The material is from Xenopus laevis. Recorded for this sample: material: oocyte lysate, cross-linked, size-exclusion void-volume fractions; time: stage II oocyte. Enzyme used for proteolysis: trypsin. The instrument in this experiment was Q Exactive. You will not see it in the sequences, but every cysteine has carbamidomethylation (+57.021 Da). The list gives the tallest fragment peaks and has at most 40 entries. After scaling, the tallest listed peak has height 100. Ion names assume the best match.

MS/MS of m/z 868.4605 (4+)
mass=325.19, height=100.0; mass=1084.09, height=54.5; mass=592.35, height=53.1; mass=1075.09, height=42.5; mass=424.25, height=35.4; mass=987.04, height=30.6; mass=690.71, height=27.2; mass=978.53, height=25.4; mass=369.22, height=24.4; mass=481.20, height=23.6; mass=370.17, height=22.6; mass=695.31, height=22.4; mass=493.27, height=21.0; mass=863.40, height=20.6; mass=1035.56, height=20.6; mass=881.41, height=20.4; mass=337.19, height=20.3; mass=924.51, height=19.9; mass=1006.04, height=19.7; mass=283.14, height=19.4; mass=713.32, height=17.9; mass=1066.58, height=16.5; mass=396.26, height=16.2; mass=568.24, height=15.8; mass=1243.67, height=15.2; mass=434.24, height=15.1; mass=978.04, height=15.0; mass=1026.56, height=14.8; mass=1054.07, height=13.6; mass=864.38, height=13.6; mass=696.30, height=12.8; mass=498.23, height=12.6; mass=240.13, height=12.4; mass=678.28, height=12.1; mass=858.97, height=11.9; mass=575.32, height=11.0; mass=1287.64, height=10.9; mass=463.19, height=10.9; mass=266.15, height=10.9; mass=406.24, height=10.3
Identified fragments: 325.19 -> int PLN | 1084.09 -> y20++ | 592.35 -> int PAPLNV | 1075.09 -> y20-H2O++ | 424.25 -> int PLNV | 987.04 -> y18++ | 690.71 -> y19+++ | 978.53 -> y18-NH3++ | 369.22 -> y3 | 481.20 -> b5-NH3 | 370.17 -> b4 | 695.31 -> b7-H2O | 493.27 -> int PAPLN | 863.40 -> b9-H2O | 1035.56 -> y19++ | 881.41 -> b9 | 337.19 -> int PPAA | 924.51 -> y7 | 283.14 -> int GPQ | 713.32 -> b7 | 568.24 -> b6-NH3 | 434.24 -> int PPPAA | 978.04 -> y18-H2O++ | 1026.56 -> y19-H2O++ | 864.38 -> b9-NH3 | 696.30 -> b7-NH3 | 498.23 -> b5 | 240.13 -> int PAA | 858.97 -> y15-NH3++ | 1287.64 -> b13-NH3 | 266.15 -> int PAP
First choice: QSGPQSQPAPLNVPPPAAPVLGTINDENRRPPR 0.90
Modified residues: none; Calculated mass: 3469.8178 Da; Precursor mass error: -1.4 ppm; Bond coverage: 9 of 32; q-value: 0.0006; Observed mass: 3469.813 Da